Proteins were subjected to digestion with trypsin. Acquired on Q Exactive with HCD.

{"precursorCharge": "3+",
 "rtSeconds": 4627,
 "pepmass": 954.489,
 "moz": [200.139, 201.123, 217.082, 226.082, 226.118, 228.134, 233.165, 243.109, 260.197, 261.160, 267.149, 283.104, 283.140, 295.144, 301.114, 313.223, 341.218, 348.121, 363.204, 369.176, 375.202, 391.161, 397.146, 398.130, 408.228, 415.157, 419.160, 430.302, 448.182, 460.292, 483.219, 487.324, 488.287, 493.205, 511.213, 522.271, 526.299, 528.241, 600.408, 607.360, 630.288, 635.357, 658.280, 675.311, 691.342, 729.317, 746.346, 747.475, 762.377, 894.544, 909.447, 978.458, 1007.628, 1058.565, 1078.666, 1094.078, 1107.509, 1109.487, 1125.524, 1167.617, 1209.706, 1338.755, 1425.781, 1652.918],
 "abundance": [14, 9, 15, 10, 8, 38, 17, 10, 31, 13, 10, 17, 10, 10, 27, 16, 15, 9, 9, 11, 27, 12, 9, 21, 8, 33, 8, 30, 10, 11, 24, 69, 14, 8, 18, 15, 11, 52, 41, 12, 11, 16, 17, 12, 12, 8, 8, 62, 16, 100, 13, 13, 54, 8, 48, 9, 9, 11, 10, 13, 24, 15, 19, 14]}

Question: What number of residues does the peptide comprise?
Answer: The peptide is 27 residues long.

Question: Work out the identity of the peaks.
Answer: y2 +IK at 260.20, y4 +GI at 430.30, y5 +G at 487.32, y6 +I at 600.41, y7 +F at 747.48, y8 +F at 894.54, y9 +I at 1007.63, y10 +A at 1078.67, y11 +M at 1209.71, y12 +E at 1338.76, y13 +S at 1425.78, y16 +GGL at 1652.92, y20++ at 1058.57, y21++ +A at 1094.08, y22++ +F at 1167.62, b3 +DGQ at 301.11, b4 +N at 415.16, b5 +L at 528.24, b6 +F at 675.31, b7 +A at 746.35, b3-H2O at 283.10, b4-H2O at 397.15, b4-NH3 at 398.13, b5-NH3 at 511.21, b6-NH3 at 658.28, b7-NH3 at 729.32, internal-NL-CO at 200.14, internal-LS at 201.12, internal-SE at 217.08, internal-NL at 228.13, internal-LF-CO at 233.17, internal-QN at 243.11, internal-LF at 261.16, internal-FF-CO at 267.15, internal-FF at 295.14, internal-IGGI at 341.22, internal-SEM at 348.12, internal-NLF at 375.20, internal-FAGD at 391.16, internal-IFF at 408.23, internal-SEMA at 419.16

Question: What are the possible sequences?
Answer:
1. DGQNLFAGDKYGGLSEMAIFFIGGIIK - 0.99

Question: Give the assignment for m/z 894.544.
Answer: m/z 894.544 is identified as y8, representing the last 8 residues (FFIGGIIK), charge 1+.

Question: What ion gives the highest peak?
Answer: The ion y8 gives the peak at m/z 894.544; it corresponds to the last 8 residues (FFIGGIIK), charge 1+.

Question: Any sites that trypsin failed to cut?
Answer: Cleavage was missed after K10, for a total of 1.

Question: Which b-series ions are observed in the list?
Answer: b3, b4, b5, b6 and b7.